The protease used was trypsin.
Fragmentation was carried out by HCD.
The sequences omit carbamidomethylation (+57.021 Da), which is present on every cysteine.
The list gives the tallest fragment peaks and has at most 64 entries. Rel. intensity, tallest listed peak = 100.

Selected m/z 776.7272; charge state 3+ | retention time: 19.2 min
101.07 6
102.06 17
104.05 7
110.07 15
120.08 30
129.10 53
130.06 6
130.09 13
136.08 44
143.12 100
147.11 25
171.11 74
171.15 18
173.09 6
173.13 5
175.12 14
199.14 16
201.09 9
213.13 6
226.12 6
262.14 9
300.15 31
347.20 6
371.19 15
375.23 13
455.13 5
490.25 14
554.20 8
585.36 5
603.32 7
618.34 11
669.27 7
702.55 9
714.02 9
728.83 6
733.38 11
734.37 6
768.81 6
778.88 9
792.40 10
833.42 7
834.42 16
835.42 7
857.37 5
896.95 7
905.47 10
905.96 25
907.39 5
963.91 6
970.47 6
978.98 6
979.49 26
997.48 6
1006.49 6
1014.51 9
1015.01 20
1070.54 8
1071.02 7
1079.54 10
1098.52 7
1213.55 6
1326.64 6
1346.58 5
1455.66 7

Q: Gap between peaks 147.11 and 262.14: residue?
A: Observed difference: 115.03. Matching residue: aspartate (D). Residue mass: 115.03.

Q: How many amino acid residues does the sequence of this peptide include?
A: It contains 21 residues.

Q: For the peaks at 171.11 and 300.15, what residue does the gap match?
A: The gap amounts to 129.04; the matching residue is glutamate (E) at residue mass 129.04.

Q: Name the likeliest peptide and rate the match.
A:
1. GLEAFGGLKLEDTYTN[Deamidated]KDLDK, very high, 99%

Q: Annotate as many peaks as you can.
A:
147.11 → y1
262.14 → y2
375.23 → y3
490.25 → y4
618.34 → y5
733.38 → y6
834.42 → y7
997.48 → y8
1098.52 → y9
1213.55 → y10
1455.66 → y12
792.40 → y13(2+)
905.96 → y16(2+)
979.49 → y17(2+)
1015.01 → y18(2+)
1079.54 → y19(2+)
171.11 → b2
300.15 → b3
371.19 → b4
129.10 → y1-18
130.09 → y1-17
896.95 → y16-18(2+)
970.47 → y17-18(2+)
1006.49 → y18-17(2+)
1070.54 → y19-18(2+)
1071.02 → y19-17(2+)
143.12 → a2
173.09 → int EA-28
201.09 → int EA
102.06 → immonium E
120.08 → immonium F
136.08 → immonium Y

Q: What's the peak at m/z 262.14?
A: Assignment for m/z 262.14: y2, i.e. the last 2 residues (DK), charge 1+.